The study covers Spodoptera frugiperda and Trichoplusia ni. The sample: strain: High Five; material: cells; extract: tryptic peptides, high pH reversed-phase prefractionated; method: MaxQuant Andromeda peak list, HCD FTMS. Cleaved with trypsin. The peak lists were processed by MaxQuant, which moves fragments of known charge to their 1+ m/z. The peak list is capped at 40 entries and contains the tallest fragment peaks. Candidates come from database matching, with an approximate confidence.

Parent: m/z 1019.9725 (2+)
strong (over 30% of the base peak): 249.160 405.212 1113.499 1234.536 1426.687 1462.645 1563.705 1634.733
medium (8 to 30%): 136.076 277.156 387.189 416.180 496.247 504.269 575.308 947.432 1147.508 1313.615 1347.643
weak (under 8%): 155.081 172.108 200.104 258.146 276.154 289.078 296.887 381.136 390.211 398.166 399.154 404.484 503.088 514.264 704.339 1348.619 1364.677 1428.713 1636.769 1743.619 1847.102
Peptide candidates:
* YIQATDLSEAS[+27.9949]QEAVEEK | very likely, 85%
Mods: formylation on S11
Molecular formula: C86H135N21O36
Calculated mass: 2037.9379 Da
Mass error: -3.6 ppm
Bonds covered: 13 of 17
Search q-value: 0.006
Marked peaks:
ion	m/z
immonium Y	136.076
int. QA-CO	172.108
int. QA	200.104
a2	249.160
y2-H2O	258.146
y2	276.154
b2	277.156
y3-H2O	387.189
b3	405.212
int. QATD	416.180
y4	504.269
y5	575.308
y6	704.339
y8	947.432
y10	1147.508
y11	1234.536
y12	1347.643
y13	1462.645
y14	1563.705
b15	1634.733